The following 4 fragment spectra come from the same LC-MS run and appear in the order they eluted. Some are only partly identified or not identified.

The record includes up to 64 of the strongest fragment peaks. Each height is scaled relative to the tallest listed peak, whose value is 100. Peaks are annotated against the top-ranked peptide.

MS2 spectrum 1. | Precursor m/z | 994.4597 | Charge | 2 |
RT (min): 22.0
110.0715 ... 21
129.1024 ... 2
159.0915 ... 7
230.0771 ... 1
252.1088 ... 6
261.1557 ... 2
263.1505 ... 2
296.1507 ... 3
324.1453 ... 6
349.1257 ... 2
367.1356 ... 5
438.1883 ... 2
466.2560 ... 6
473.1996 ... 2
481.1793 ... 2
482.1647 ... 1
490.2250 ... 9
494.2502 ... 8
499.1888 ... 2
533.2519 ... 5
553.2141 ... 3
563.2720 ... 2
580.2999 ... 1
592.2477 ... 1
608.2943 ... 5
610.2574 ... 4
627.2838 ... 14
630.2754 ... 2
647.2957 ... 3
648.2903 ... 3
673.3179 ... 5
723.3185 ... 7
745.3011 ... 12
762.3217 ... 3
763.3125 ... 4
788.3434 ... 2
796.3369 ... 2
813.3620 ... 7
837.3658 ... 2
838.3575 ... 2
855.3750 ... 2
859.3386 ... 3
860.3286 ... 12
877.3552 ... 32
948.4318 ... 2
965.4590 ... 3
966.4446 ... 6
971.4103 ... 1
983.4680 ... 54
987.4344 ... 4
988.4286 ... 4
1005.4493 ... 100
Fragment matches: no ion series assigned
Peptide call: unknown

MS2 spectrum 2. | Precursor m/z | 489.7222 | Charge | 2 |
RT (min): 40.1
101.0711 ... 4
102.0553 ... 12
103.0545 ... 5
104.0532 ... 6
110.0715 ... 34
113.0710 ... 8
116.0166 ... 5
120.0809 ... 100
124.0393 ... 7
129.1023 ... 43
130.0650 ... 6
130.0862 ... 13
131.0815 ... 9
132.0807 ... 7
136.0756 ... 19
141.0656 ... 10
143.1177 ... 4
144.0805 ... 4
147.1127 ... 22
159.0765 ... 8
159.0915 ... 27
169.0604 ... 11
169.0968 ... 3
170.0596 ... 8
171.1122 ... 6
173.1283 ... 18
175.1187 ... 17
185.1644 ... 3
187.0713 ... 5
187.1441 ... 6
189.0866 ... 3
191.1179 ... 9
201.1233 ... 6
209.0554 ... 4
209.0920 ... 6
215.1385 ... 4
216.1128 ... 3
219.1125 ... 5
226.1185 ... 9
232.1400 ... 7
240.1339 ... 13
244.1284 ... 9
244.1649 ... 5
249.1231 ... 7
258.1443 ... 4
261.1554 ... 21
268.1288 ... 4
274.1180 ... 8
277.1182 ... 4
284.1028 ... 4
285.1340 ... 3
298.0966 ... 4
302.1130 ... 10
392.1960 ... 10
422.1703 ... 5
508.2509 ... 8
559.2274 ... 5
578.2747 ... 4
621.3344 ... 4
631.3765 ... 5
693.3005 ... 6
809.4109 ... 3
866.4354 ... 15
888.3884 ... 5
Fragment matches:
* 147.11 = y1
* 261.16 = y2
* 392.20 = y3
* 578.27 = y4
* 693.30 = y5
* 187.07 = b2
* 129.10 = y1-H2O
* 130.09 = y1-NH3
* 244.13 = y2-NH3
* 169.06 = b2-H2O
* 268.13 = b3-H2O
* 102.06 = a1
* 159.08 = a2
* 258.14 = a3
* 104.05 = Imm-M
* 159.09 = Imm-W
Peptide call: EGVDWMNK
Estimated probability: 98%
Other possibilities: none

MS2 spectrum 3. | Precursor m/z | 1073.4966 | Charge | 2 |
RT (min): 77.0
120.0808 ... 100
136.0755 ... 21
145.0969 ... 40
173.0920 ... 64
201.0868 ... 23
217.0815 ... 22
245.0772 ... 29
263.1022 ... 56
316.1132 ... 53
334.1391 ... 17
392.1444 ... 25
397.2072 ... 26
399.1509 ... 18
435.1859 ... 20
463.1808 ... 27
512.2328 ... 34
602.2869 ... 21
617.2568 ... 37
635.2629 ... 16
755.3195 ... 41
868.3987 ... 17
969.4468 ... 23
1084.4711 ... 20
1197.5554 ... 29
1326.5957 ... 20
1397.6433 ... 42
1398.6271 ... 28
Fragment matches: no ion series assigned
Peptide call: unidentified

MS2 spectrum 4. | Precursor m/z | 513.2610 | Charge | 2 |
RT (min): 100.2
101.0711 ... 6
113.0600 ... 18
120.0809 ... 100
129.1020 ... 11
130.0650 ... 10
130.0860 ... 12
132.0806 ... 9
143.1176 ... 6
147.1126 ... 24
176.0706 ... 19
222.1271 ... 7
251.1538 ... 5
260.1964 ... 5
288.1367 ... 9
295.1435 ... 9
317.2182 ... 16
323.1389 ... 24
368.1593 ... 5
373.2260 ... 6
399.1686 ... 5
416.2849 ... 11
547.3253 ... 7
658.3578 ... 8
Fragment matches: no ion series assigned
Peptide call: no confident match

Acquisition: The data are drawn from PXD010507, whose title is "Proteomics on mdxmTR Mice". Species sampled: Mus musculus. Conditions of this sample: strain: mdxmTR; material: skeletal muscle. Cleaved with trypsin. Note that the instrument was Q Exactive.